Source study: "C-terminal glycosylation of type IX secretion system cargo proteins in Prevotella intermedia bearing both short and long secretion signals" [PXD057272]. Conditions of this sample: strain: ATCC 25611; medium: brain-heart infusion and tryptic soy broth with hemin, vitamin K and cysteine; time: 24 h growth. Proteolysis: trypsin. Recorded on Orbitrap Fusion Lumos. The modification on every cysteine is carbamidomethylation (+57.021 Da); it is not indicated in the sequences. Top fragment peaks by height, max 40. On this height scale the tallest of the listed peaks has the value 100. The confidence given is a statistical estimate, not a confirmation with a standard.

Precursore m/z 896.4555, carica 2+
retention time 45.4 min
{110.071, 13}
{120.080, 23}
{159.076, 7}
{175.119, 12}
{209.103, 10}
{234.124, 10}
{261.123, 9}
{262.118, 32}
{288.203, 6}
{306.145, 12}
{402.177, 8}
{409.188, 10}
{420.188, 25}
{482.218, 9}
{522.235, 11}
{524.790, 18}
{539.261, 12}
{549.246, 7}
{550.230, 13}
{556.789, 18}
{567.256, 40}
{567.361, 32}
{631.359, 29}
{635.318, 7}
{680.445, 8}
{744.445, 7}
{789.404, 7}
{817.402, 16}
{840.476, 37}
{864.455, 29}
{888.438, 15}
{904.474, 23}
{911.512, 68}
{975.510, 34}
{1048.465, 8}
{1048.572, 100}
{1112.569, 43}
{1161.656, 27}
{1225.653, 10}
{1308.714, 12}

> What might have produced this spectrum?
SAFNFIHACIPVM(ox)LR
Confidence: 0.99
Could also be: nothing close

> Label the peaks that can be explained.
imm(H)	110.07
imm(F)	120.08
b2	159.08
y1	175.12
HA internal	209.10
FN-28 internal	234.12
FN internal	262.12
y2	288.20
b3	306.15
b4-18	402.18
FNF internal	409.19
b4	420.19
IHAC internal	482.22
y9-64^2+	524.79
a5	539.26
b5-18	549.25
b5-17	550.23
y9^2+	556.79
b5	567.26
y5-64	567.36
y5	631.36
y6-64	680.45
y6	744.45
a7	789.40
b7	817.40
y7-64	840.48
p-64^2+	864.46
b8	888.44
y7	904.47
y8-64	911.51
y8	975.51
b9	1048.47
y9-64	1048.57
y9	1112.57
y10-64	1161.66
y10	1225.65